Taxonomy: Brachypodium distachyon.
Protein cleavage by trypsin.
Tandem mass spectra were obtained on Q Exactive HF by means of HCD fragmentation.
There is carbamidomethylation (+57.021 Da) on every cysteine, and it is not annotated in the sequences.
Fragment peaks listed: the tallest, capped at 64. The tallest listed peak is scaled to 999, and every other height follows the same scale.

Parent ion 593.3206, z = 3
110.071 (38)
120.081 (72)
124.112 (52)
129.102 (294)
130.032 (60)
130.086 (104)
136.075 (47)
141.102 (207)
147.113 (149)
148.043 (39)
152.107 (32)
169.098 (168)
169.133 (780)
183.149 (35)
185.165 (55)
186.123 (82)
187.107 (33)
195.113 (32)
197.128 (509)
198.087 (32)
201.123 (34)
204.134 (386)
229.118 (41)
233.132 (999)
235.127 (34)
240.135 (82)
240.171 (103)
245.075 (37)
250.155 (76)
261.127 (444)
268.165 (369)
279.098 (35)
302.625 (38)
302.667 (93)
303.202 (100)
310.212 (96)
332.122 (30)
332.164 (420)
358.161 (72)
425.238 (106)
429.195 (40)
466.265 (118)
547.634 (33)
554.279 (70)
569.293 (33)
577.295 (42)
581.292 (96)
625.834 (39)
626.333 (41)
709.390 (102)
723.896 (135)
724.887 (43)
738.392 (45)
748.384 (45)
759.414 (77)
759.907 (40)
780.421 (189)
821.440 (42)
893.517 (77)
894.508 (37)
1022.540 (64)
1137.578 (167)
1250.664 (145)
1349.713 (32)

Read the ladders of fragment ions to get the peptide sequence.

Precursor neutral mass is 1776.940 Da (m/z 593.3206, charge state 3+).

y series, reading in from the C-terminus, initial value water plus a proton (19.018):
y1 147.113: +128.095 = K
y2 204.134: +57.021 = G
y3 303.202: +99.068 = V
y4 466.265: +163.063 = Y
y5 581.292: +115.027 = D
y6 709.390: +128.098 = K
y7 780.421: +71.031 = A
y8 893.517: +113.096 = L/I
y10 1137.578: +244.061 = a gap consistent with D + E
y11 1250.664: +113.086 = L/I
Step from the final y ion to the whole peptide (MH+): 527.28 = an open gap

The b ladder begins at 1.007 (a proton) and is read from the N-terminus:
b2 261.127: +260.120 = a gap consistent with L/I + M(+15.99), or P + Y
b3 332.164: +71.037 = A

Joining the ladders at b 332.164 and y 1250.664: 196.13 = a gap consistent with P + V

Result: (260.120 Da)A(196.13 Da)L(244.061 Da)LAKDYVGK, incomplete where a mass is shown. L stands for leucine or isoleucine, which have the same mass.

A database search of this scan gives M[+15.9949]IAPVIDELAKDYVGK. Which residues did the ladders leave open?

Gap 260.120 -> M[+15.9949]I (260.119)
Gap 196.13 -> PV (196.121)
Gap 244.061 -> DE (244.070)
Its calculated mass is 1776.933 Da, and the precursor gives 1776.940.

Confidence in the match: confident
Annotation:
129.102 → y1-H2O
130.086 → y1-NH3
136.075 → imm(Y)
141.102 → int(AP-CO)
147.113 → y1
152.107 → y3^2
169.098 → int(AP)
186.123 → y2-H2O
187.107 → y2-NH3
197.128 → b2-CH4SO
201.123 → int(ID-CO)
204.134 → y2
229.118 → int(ID)
233.132 → a2
245.075 → int(DE)
261.127 → b2
268.165 → b3-CH4SO
279.098 → int(DY)
303.202 → y3
310.212 → int(PVI)
332.164 → b3
358.161 → int(IDE)
425.238 → int(PVID)
429.195 → int(DELA)
466.265 → y4
554.279 → int(PVIDE)
569.293 → y10^2
581.292 → y5
625.834 → y11^2
626.333 → y11^2 M+1
709.390 → y6
723.896 → y13^2
738.392 → b7-H2O
759.414 → y14^2
780.421 → y7
821.440 → b8-CH4SO
893.517 → y8
1137.578 → y10
1250.664 → y11